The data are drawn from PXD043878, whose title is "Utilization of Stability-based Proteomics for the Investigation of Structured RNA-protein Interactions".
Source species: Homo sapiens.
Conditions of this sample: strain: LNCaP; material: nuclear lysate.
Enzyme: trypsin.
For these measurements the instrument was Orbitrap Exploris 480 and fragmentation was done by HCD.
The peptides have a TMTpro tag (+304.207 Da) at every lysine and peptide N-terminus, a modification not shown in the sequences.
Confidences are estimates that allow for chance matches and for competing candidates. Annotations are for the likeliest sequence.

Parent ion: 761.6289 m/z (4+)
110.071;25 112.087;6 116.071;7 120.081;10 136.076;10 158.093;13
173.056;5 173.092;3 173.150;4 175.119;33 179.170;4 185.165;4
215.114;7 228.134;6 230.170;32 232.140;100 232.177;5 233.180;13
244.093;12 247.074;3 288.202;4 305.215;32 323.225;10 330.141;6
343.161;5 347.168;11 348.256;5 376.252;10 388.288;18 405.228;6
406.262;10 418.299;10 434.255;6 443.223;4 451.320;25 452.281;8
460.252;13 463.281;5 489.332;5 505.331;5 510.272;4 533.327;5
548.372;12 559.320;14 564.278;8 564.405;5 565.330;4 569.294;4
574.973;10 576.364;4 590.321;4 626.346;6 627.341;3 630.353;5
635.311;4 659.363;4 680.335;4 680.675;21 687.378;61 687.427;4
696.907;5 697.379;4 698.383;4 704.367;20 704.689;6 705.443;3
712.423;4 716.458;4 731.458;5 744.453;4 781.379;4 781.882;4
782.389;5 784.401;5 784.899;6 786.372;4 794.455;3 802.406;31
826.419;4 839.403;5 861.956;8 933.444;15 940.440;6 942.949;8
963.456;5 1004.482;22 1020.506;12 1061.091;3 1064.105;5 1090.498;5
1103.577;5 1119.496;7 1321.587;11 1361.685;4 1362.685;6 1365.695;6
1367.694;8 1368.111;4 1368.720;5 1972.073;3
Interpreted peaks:
m/z 175.119: y1 +R
m/z 232.140: y2 +G
m/z 347.168: y3 +D
m/z 460.252: y4 +L
m/z 559.320: y5 +V
m/z 630.353: y6 +A
m/z 687.378: y7 +G
m/z 802.406: y8 +D
m/z 933.444: y9 +M
m/z 1004.482: y10 +A
m/z 1321.587: y13 +AMD
m/z 452.281: b1 +F
m/z 704.367: b3 +HD
m/z 861.956: b9^2
m/z 574.973: b9^3
m/z 1020.506: b12^2 +AMD
m/z 680.675: b12^3
m/z 786.372: b15^3 +AMD
m/z 158.093: y1-NH3
m/z 215.114: y2-NH3
m/z 330.141: y3-NH3
m/z 443.223: y4-NH3
m/z 784.401: y8-H2O
m/z 173.056: int(DG)
m/z 228.134: int(GAV)
m/z 244.093: int(DGA)
m/z 247.074: int(MD)
m/z 343.161: int(DGAV)
m/z 110.071: H immonium
m/z 112.087: R-NH3 immonium
m/z 120.081: F immonium
m/z 305.215: whole tag
First choice: FHDKRDAEDAMDAMDGAVLDGR
Confidence: very high
Modified residues: only the fixed ones
Elemental formula: C115[13C]14H205N33[15N]4O43S2
Monoisotopic mass: 3042.4784 Da
Precursor error: +2.6 ppm
Share of listed intensity explained: 56%
Bond coverage: 13 of 21
Protein: Serine/arginine-rich splicing factor 2 (SRSF2, Q01130)
Protein positions: 62-83
Organism: Homo sapiens
Measured neutral mass: 3042.486 Da
Order taken from the database: H2-D3, K4-D9, A10-D12